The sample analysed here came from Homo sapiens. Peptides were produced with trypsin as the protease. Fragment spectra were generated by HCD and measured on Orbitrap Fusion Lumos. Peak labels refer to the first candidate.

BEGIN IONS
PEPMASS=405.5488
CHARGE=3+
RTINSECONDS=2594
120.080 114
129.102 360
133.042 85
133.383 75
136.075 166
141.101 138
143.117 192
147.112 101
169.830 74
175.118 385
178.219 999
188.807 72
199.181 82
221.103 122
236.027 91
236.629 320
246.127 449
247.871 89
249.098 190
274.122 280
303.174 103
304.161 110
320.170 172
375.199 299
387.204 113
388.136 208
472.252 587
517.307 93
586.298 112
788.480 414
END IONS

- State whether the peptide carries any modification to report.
  Yes, the peptide is modified: carbamidomethylation on C1 and a diglycine remnant of ubiquitin on K4.

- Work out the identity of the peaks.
  175.118 -> y1 +R, 304.161 -> y2 +E, 375.199 -> y3 +A, 472.252 -> y4 +P, 236.629 -> y4++, 586.298 -> y5 +N, 274.122 -> b2 +C[Carbamidomethyl]L, 387.204 -> b3 +I, 133.042 -> a1, 246.127 -> a2

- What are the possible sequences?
  - C[Carbamidomethyl]LIK[GG]NPAER 0.99

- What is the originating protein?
  Dual specificity mitogen-activated protein kinase kinase 1 (MAP2K1, Q02750), residues 341 to 349; number of other genes with the same peptide: 1.